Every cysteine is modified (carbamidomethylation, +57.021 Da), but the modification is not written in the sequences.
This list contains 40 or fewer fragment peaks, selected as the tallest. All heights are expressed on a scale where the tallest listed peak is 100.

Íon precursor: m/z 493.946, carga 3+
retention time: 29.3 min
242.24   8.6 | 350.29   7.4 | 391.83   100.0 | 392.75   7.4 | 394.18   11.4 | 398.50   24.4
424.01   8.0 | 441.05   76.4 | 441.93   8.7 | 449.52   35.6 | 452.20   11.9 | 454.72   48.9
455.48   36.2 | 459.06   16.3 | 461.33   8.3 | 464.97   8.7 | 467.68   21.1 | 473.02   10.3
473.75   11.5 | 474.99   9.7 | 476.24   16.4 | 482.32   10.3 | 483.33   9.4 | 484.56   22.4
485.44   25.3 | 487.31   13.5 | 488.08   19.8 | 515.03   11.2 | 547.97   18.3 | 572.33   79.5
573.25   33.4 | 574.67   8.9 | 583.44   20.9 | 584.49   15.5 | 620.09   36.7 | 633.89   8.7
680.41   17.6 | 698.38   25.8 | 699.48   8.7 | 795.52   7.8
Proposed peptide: KLPLMDPLGEAPAK [secure, 99%]
Mods: none
Elemental formula: C67H114N16O19S
Calculated mass: 1478.8167 Da
Bond coverage: 7 of 13
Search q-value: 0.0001
Taxon: Eubacterium limosum
Order taken from the database: K1-L2, P3-L4, G9-E10, A11-K14
Identified fragments: 242.24 is b2 | 391.83 is y8++ | 398.50 is b7++ | 449.52 is y9++ | 452.20 is b4 | 454.72 is b8++ | 488.08 is prec-H2O+++ | 515.03 is y10++ or y5 | 547.97 is b10++ | 572.33 is y6 | 573.25 is y6 isotope | 583.44 is b5 or b11++ | 620.09 is y12++ | 680.41 is b6-H2O | 698.38 is b6 | 699.48 is b6 isotope | 795.52 is b7

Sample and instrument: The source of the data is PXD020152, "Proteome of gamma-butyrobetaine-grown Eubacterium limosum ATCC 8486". Organism of origin: Eubacterium limosum. Experimental condition: strain: ATCC 8486; genome: CP019962.1; material: cells; treatment: gamma-butyrobetaine as growth substrate; dose: 50 mM; medium: defined anaerobic low salt medium. The protease used was trypsin. MS/MS acquired on Orbitrap Fusion. Fragment m/z values are accurate only to about 0.5.